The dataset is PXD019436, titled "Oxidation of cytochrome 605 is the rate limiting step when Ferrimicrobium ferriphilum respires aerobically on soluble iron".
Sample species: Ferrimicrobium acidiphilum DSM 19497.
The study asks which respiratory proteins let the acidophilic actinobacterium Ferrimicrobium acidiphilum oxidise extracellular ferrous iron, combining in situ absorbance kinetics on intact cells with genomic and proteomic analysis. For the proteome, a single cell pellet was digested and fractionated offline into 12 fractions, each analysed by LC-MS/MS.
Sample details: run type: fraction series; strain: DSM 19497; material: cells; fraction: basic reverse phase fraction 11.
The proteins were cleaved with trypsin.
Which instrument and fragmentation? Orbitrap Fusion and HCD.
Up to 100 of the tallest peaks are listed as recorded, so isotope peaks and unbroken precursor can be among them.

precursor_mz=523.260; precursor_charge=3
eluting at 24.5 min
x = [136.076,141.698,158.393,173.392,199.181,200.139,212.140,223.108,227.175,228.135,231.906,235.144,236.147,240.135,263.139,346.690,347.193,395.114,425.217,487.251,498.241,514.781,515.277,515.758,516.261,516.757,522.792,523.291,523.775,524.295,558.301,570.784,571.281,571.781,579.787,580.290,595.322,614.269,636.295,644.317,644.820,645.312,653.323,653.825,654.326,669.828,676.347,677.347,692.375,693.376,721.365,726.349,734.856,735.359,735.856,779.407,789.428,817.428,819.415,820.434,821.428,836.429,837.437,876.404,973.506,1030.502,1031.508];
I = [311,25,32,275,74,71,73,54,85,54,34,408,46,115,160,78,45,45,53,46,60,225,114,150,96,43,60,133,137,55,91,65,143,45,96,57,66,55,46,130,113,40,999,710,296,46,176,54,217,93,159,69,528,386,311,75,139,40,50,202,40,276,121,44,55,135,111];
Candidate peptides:
1. VYFQGHGSPGIYSR: confident, 99%
PTMs: none
Bond coverage: 10 of 13
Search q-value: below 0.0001
Species: Ferrimicrobium acidiphilum
Precursor neutral mass: 1566.758 Da
Specificity: one end was not made by the enzyme
Residues whose order the peaks leave open: G10-I11, Y12-R14
Matched peaks:
653.323 y12++
653.825 y12++ isotope
734.856 y13++
235.144 a2
735.359 y13++ isotope
136.076 imm(Y)
735.856 y13++ 2nd isotope
654.326 y12++ 2nd isotope
836.429 y8
692.375 y6
263.139 b2
515.758 y10++
571.281 y11-NH3++
1030.502 y10
644.317 y12-H2O++
837.437 y8 isotope
644.820 y12-H2O++ isotope
1031.508 y10 isotope
516.261 y10++ isotope
579.787 y11++
693.376 y6 isotope
346.690 y6++
779.407 y7
726.349 y13-NH3++
595.322 y5
570.784 y11-H2O++
580.290 y11++ isotope
425.217 y3
236.147 a2 isotope
487.251 y9++
571.781 y11-NH3++ isotope
347.193 y6++ isotope
876.404 b8